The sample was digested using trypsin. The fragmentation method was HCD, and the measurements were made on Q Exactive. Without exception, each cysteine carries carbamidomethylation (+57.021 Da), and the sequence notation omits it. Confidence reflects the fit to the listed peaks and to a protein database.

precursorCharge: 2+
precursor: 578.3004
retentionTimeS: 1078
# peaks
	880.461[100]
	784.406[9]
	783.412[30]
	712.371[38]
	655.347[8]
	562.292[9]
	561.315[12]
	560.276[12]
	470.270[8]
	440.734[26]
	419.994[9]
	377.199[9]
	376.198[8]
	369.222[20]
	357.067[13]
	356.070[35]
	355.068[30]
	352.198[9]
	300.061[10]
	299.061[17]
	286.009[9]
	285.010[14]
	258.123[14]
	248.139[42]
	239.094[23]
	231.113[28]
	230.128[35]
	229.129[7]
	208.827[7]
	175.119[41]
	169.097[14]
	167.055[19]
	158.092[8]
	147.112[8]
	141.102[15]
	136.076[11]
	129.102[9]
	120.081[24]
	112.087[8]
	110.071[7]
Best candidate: QFPAGGQTPPR
Reliability: 0.99
Error: +2.6 ppm; Share of listed intensity explained: 53%; Bond coverage: 7 of 10; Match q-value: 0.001; Neutral mass: 1154.586 Da; Stretches of unproven order: Q1-F2, G6-Q7
Peak annotations: 175.119 y1, 369.222 y3, 470.270 y4, 655.347 y6, 712.371 y7, 783.412 y8, 880.461 y9, 440.734 y9(2+), 158.092 y1-NH3, 352.198 y3-NH3, 258.123 b2-H2O, 248.139 a2, 141.102 internal-PA-CO, 169.097 internal-PA, 112.087 R-NH3 immonium, 120.081 F immonium